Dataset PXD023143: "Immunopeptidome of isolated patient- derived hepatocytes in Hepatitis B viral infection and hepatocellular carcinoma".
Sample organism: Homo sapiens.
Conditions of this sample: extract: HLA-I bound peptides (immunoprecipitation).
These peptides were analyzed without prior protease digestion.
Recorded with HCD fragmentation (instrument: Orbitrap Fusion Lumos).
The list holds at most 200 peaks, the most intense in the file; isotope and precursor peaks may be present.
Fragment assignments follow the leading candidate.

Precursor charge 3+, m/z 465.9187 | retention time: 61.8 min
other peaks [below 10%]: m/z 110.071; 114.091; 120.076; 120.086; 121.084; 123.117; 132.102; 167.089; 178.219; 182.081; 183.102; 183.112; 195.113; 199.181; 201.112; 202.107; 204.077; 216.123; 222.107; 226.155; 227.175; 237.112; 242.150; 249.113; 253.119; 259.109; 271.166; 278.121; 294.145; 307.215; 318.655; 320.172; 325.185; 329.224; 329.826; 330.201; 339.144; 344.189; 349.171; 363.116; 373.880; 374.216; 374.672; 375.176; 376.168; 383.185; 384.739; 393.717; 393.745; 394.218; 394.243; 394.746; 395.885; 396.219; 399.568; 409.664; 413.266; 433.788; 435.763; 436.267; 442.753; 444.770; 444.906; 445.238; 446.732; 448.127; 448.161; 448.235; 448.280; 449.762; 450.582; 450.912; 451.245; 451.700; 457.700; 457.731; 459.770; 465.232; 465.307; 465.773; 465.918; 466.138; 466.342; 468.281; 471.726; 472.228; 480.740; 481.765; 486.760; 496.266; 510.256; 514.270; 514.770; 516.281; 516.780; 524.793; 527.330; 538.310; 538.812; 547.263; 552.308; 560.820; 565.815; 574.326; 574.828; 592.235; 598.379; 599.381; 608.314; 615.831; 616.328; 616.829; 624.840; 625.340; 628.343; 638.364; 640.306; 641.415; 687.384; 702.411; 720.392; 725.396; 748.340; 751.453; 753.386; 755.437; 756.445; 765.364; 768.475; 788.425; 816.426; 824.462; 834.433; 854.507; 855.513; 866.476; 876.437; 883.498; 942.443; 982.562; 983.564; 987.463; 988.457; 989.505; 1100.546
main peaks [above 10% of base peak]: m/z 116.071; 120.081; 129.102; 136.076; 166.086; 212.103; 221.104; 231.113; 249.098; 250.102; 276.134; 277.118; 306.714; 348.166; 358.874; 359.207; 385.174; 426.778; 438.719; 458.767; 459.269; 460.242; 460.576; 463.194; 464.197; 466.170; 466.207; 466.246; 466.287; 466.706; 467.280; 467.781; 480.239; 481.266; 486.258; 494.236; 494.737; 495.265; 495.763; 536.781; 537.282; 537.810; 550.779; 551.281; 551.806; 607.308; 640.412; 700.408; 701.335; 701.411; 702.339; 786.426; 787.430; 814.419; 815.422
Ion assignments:
  166.086 y1 +F
  294.145 y2 +Q
  524.793 y8++
  574.326 y9++ +V
  249.098 b2 +[Gln->pyro-Glu]-QH
  348.166 b3 +V
  463.194 b4 +D
  592.235 b5 +E
  748.340 b6 +R
  374.672 b6++
  876.437 b7 +K
  438.719 b7++
  989.505 b8 +L
  495.265 b8++
  551.806 b9++ +I
  615.831 b10++ +Q
  276.134 y2-H2O
  277.118 y2-NH3
  458.767 y7-NH3++
  516.281 y8-NH3++
  565.815 y9-NH3++
  486.258 b8-H2O++
  221.104 a2
  320.172 a3
  460.242 prec-NH3+++
  465.918 prec+++
  199.181 internal LI-CO
  227.175 internal LI
  242.150 internal IQ
  527.330 internal ERKL
  110.071 H immonium
  120.081 F immonium
  121.084 F immonium isotope
  167.089 y1 isotope
  222.107 a2 isotope
  250.102 b2 isotope
  278.121 y2-NH3 isotope
  349.171 b3 isotope
  375.176 b6++ isotope
  459.269 y7-NH3++ isotope
  459.770 y7-NH3++ 2nd isotope
  460.576 prec-NH3+++ isotope
  464.197 b4 isotope
  486.760 b8-H2O++ isotope
  495.763 b8++ isotope
  496.266 b8++ 2nd isotope
  516.780 y8-NH3++ isotope
  552.308 b9++ isotope
  574.828 y9++ isotope
  616.328 b10++ isotope
  616.829 b10++ 2nd isotope
Best match: [Gln->pyro-Glu]-QHVDERKLIQF [confident]
Modified residues: cyclisation to pyroglutamate on the N-terminus
Elemental formula: C63H98N18O18
Calculated monoisotopic mass: 1394.7306 Da
Error: +2.6 ppm
Bond coverage: 9 of 10
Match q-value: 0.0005
Source protein: GATOR1 complex protein NPRL2 (NPRL2, Q8WTW4)
Residues: 306-316
Protein's organism: Homo sapiens
Stretches of unproven order: Q1-H2